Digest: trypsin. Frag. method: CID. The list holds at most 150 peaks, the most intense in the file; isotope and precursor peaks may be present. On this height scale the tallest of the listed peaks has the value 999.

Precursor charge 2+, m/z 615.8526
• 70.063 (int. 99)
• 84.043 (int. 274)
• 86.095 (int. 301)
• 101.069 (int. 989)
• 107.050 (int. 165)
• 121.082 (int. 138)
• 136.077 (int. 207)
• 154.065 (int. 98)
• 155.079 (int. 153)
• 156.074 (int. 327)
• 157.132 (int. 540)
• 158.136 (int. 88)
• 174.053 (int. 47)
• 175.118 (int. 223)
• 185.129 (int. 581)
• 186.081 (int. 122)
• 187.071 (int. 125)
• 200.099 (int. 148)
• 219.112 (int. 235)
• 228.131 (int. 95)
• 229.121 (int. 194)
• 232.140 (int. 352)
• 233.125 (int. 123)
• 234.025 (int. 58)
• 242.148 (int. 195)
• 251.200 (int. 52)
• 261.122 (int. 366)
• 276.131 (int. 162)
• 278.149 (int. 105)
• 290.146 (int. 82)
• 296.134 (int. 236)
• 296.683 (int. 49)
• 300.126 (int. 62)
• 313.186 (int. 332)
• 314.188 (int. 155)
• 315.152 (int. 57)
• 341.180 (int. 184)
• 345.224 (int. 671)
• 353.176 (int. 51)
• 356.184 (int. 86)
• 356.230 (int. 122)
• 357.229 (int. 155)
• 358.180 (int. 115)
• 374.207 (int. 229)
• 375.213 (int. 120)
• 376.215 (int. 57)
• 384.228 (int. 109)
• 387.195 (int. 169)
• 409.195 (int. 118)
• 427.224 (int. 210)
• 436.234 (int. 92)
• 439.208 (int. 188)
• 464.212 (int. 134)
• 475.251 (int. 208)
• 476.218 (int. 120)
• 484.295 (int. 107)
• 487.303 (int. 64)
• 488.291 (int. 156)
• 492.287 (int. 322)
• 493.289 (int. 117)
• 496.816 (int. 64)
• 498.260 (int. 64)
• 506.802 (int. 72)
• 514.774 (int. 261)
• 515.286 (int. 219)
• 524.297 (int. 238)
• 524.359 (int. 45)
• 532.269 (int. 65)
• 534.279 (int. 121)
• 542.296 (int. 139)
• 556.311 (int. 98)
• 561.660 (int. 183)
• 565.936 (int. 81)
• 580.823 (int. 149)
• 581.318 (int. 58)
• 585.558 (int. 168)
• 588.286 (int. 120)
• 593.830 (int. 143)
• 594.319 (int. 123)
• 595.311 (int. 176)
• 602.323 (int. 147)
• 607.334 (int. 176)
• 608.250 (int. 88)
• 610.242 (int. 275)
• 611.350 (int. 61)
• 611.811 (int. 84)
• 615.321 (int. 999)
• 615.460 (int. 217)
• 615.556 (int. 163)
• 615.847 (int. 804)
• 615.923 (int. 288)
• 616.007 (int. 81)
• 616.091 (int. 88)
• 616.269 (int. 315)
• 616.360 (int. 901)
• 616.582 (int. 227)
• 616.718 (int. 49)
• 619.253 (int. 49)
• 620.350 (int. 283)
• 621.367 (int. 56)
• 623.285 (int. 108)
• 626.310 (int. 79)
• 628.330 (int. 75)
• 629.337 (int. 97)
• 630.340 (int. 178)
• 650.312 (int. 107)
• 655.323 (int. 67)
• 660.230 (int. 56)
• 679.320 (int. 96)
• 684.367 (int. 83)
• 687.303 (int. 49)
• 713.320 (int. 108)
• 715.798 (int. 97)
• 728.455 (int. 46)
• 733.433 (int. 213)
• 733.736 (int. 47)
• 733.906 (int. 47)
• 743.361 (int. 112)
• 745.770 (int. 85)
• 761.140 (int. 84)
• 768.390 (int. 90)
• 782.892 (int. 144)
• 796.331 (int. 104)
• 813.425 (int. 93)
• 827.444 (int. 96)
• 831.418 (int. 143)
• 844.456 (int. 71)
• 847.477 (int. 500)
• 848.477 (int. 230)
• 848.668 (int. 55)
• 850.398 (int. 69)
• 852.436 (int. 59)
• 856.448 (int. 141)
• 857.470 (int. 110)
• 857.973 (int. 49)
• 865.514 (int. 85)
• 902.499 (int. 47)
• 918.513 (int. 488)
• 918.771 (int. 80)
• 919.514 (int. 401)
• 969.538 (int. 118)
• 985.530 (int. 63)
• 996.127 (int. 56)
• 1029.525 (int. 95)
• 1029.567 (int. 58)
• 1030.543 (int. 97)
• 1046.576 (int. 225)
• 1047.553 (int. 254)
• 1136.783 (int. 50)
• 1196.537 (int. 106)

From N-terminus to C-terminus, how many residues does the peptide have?
11 residues.

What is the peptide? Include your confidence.
ALQANIQFLGR, 99%

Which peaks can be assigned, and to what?
  175.118 y1
  232.140 y2
  345.224 y3
  492.287 y4
  620.350 y5
  733.433 y6
  847.477 y7
  918.513 y8
  1046.576 y9
  185.129 b2
  313.186 b3
  384.228 b4
  498.260 b5
  611.350 b6
  594.319 b6-NH3
  157.132 a2
  356.230 a4
  607.334 p-NH3++
  615.847 p++
  84.043 Imm-Q-NH3
  86.095 Imm-L/I
  101.069 Imm-Q
  158.136 a2 isotope
  314.188 b3 isotope
  493.289 y4 isotope
  848.477 y7 isotope
  919.514 y8 isotope

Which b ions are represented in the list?
b2, b3, b4, b5 and b6.

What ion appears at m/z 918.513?
m/z 918.513, ion y8, the last 8 residues (ANIQFLGR), charge 1+.